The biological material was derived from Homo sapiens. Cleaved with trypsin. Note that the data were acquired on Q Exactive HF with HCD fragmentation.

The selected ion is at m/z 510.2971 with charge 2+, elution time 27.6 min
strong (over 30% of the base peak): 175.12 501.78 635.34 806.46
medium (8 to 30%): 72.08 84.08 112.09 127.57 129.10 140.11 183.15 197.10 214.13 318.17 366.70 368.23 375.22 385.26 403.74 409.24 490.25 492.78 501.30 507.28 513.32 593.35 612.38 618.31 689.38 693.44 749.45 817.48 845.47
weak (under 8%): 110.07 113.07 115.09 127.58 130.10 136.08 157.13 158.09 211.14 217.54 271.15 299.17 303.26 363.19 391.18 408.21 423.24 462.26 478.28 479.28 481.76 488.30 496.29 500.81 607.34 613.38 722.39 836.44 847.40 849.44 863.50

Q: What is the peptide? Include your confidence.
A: GRGHVQPIR, probability 0.99

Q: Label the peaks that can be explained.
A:
ion	m/z
imm V	72.08
imm H	110.07
imm R-NH3	112.09
y1-NH3	158.09
y1	175.12
internal PI-CO	183.15
b2-NH3	197.10
internal PI	211.14
b2	214.13
b3	271.15
b6^2+	318.17
b7^2+	366.70
y3-NH3	368.23
y6^2+	375.22
y3	385.26
b4-NH3	391.18
y7^2+	403.74
b4	408.21
b8^2+	423.24
b5-NH3	490.25
y4-NH3	496.29
parent-NH3^2+	501.78
b5	507.28
y4	513.32
a6	607.34
y5	612.38
b6-NH3	618.31
b6	635.34
y6	749.45
y7	806.46
a8	817.48
b8	845.47

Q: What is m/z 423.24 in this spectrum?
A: That peak, m/z 423.24, is b8^2+: the first 8 residues (GRGHVQPI), charge 2+.

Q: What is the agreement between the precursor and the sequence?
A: m/z (calc) = 510.2965; error = +1.2 ppm.

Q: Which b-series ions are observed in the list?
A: b2, b3, b4, b5, b6, b7 and b8.

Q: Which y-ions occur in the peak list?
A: y1, y3, y4, y5, y6 and y7.